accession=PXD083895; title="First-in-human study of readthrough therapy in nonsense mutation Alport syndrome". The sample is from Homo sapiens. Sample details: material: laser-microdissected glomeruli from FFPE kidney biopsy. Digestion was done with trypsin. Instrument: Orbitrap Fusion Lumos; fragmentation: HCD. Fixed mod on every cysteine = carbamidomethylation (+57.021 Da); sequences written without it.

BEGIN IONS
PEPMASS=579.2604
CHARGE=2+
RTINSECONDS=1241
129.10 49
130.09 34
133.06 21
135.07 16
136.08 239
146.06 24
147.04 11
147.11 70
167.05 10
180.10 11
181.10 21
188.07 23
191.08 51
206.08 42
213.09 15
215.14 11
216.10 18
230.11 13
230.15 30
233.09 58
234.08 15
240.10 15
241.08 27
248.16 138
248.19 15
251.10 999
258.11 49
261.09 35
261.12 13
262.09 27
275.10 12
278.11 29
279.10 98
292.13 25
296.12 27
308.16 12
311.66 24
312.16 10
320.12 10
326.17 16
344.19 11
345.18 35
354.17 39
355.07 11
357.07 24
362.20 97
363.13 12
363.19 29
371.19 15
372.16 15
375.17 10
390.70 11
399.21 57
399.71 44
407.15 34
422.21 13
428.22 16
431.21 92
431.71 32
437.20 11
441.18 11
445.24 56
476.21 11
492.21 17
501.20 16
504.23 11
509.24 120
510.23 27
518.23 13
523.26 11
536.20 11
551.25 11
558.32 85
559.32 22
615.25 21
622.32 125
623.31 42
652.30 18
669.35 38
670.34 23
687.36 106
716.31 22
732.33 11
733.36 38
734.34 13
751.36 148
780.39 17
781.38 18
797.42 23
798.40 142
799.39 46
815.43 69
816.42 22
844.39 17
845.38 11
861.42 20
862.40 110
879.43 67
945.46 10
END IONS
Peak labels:
147.11: y1
248.16: y2
362.20: y3
509.24: y4
622.32: y5
311.66: y5^2
751.36: y6
879.43: y7
279.10: b2
407.15: b3
536.20: b4
129.10: y1-H2O
130.09: y1-NH3
230.15: y2-H2O
344.19: y3-H2O
345.18: y3-NH3
445.24: y4-CH4SO
492.21: y4-NH3
558.32: y5-CH4SO
687.36: y6-CH4SO
733.36: y6-H2O
734.34: y6-NH3
815.43: y7-CH4SO
861.42: y7-H2O
862.40: y7-NH3
431.21: y7-H2O^2
431.71: y7-NH3^2
261.09: b2-H2O
251.10: a2
216.10: internal NT
230.11: internal QE-CO
240.10: internal QE-H2O
258.11: internal QE
262.09: internal M(+15.99)N
292.13: internal YQ
363.13: internal M(+15.99)NT
371.19: internal QEL
375.17: internal LM(+15.99)N
518.23: internal QELM(+15.99)
136.08: Y immonium
First choice: DYQELM(+15.99)NTK, 0.99
Molecular formula: C48H76N12O19S
Calculated monoisotopic mass: 1156.5070 Da
Matched intensity: 70%
Cleavages seen: 7 of 8
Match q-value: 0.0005
Protein: Keratin, type II cytoskeletal 1 (KRT1, P04264)
Location: 464-472
Protein's organism: Homo sapiens
Precursor neutral mass: 1156.506 Da
Order not fixed by the main ion series: D1-Y2